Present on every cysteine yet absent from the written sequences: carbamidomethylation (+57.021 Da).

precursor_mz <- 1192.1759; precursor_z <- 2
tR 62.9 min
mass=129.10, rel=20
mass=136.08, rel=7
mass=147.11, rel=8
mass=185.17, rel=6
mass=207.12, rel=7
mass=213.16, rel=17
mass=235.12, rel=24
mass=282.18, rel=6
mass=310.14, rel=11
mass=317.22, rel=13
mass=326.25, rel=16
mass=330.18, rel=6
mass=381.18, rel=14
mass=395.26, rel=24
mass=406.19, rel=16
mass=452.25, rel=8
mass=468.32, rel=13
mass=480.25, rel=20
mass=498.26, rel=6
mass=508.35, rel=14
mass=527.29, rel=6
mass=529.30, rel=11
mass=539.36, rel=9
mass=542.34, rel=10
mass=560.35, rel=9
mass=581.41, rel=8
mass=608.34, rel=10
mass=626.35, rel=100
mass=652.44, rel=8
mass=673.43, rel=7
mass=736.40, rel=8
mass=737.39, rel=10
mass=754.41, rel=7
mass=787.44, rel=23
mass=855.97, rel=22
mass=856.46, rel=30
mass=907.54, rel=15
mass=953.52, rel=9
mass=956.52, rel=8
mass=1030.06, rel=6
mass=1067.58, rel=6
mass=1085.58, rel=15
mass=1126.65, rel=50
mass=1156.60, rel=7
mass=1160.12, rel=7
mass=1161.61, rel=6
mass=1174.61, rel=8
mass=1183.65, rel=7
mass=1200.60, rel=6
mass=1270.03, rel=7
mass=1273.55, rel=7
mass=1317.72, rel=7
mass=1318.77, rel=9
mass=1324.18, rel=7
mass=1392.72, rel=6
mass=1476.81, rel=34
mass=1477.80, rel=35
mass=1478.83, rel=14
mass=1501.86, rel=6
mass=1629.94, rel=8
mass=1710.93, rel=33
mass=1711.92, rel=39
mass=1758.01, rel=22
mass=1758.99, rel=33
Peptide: VLLFSLPHPEALLAQQPPDAVK
Conf.: almost certain, 99%
Other candidates: none found
Mods: none
Theoretical neutral mass: 2382.3311 Da
Error: +2.6 ppm
Share of listed intensity explained: 62%
Bonds covered: 12 of 21
Source protein: General transcription factor 3C polypeptide 2 (GTF3C2, Q8WUA4)
Taxon: Homo sapiens
Precursor neutral mass: 2382.337 Da
Stretches of unproven order: V1-L2, F4-S5, P7-H8, P9-L13, P18-D19, A20-V21
What each peak is:
m/z 129.10: y1-H2O
m/z 147.11: y1
m/z 185.17: a2
m/z 207.12: internal PH-CO
m/z 213.16: b2
m/z 235.12: internal PH
m/z 310.14: internal PPD
m/z 317.22: y3
m/z 326.25: b3
m/z 381.18: internal PPDA
m/z 480.25: internal PPDAV
m/z 529.30: y5
m/z 542.34: b5-H2O
m/z 560.35: b5
m/z 608.34: y6-H2O
m/z 626.35: y6
m/z 673.43: b6
m/z 736.40: y7-H2O
m/z 737.39: y7-NH3
m/z 754.41: y7
m/z 855.97: y16^2
m/z 856.46: y16^2 iso1
m/z 907.54: b8
m/z 953.52: y9
m/z 1183.65: precursor-NH3^2
m/z 1476.81: y14
m/z 1477.80: y14 iso1
m/z 1501.86: b14
m/z 1629.94: b15
m/z 1710.93: y16
m/z 1711.92: y16 iso1
m/z 1758.01: b16

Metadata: Organism(s): Homo sapiens. The peptides result from digestion with trypsin. Fragmentation type: HCD.